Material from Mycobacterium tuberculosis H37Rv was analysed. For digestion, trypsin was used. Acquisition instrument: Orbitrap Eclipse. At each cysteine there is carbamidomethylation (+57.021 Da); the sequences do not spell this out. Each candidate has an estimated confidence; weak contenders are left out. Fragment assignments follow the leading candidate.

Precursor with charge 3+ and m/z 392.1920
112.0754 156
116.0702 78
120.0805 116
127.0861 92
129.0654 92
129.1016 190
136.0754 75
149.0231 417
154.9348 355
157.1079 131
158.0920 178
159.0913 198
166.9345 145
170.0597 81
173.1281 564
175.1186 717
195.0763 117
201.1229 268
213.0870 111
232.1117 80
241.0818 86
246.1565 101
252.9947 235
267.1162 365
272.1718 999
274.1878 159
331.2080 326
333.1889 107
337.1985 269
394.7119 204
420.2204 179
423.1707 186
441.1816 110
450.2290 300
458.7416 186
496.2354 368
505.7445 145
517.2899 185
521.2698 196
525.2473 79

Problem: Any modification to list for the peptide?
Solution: Nope.

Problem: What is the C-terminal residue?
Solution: R = arginine.

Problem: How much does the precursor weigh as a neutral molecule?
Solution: 1173.554 Da, where the mass equals 3 times (m/z − 1.00728).

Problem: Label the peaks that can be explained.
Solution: {"157.1079": "y1-H2O", "158.0920": "y1-NH3", "159.0913": "immonium W", "175.1186": "y1", "241.0818": "b2-H2O", "274.1878": "y2", "331.2080": "y3", "337.1985": "y5²⁺", "394.7119": "y6²⁺", "450.2290": "y7-NH3²⁺", "458.7416": "y7²⁺", "517.2899": "y4"}

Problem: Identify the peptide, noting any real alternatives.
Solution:
1) EEQDRWGVR (0.99)